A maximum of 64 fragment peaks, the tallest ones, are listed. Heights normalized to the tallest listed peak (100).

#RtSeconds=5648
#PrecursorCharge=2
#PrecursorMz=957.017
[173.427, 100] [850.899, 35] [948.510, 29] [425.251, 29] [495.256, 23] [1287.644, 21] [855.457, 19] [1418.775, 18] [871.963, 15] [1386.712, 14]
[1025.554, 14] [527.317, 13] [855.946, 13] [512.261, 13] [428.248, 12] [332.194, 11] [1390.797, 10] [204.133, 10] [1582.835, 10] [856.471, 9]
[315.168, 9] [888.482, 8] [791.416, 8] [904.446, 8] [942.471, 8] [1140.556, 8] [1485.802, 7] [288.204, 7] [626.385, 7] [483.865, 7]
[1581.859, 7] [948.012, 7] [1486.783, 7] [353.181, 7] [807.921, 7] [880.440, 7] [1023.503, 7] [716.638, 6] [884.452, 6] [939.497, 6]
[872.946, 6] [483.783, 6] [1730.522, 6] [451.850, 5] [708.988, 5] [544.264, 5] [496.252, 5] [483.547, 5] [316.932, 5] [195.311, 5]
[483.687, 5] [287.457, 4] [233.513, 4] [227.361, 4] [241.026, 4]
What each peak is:
ion	m/z
y2	204.133
y3-NH3	315.168
y3	332.194
b4	428.248
y4	495.256
b5	527.317
b6	626.385
b14 2+	791.416
y14 2+	807.921
b15 2+	855.457
y15 2+	871.963
b8	888.482
precursor-H2O 2+	948.012
precursor-NH3 2+	948.510
y9	1025.554
y11	1287.644
y12	1386.712
b13	1418.775
y13	1485.802
b14	1581.859
Plausible peptides:
1. GIKEVVFDRGGFIYQGK 99%
Mods: none | Chemical formula: C89H137N23O24 | Backbone bonds with an ion: 9 of 16 | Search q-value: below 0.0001 | Measured neutral mass: 1912.019 Da | Order not fixed by the main ion series: G1-I2, F7-D8, R9-I13, G16-K17

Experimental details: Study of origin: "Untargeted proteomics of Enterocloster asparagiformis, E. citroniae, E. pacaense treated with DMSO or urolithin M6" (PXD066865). Recorded for this sample: material: cell lysate; treatment: vehicle (DMSO); time: 4 h. The digesting enzyme was trypsin. Measurements were performed with Orbitrap Fusion as the instrument.